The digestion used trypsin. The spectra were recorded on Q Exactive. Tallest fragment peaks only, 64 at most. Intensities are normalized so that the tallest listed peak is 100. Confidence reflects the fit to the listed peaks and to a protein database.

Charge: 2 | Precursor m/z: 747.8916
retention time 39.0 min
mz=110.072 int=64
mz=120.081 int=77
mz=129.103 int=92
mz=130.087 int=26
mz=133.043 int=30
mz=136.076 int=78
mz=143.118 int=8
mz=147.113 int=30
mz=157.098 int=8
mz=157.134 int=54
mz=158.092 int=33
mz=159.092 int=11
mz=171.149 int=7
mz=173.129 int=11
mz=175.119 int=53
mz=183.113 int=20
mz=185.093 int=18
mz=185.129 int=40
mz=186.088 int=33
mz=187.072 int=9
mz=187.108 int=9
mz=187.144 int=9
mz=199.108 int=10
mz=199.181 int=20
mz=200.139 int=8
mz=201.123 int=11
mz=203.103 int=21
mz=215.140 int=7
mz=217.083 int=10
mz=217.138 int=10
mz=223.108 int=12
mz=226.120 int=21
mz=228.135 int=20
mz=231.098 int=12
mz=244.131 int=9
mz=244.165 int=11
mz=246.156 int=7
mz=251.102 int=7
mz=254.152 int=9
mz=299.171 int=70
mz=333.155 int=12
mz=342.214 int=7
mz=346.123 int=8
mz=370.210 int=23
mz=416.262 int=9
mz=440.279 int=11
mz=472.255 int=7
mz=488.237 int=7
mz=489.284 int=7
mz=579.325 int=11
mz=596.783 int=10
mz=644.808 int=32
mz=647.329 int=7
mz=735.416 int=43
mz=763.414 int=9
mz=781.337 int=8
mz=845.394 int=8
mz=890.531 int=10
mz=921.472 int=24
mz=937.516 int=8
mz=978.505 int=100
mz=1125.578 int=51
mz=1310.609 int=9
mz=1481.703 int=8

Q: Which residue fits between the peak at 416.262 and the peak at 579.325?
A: They sit 163.063 apart, and that matches tyrosine (Y) (residue mass 163.063).

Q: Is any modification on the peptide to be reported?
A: No, nothing to report.

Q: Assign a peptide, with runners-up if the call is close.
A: ALNAFGGEGVYAVAR (confidence 99%)

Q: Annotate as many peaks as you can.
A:
ion	m/z
y1	175.119
y2	246.156
y4	416.262
y5	579.325
y7	735.416
y9	921.472
y10	978.505
y11	1125.578
b2	185.129
b3	299.171
b4	370.210
y1-NH3	158.092
a2	157.134
a4	342.214
internal GV-CO	129.103
internal GV	157.098
internal NA	186.088
internal GE	187.072
internal LN-CO	200.139
internal LN	228.135
internal NAF	333.155
immonium F	120.081
immonium Y	136.076

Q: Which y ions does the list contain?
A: y1, y2, y4, y5, y7, y9, y10 and y11.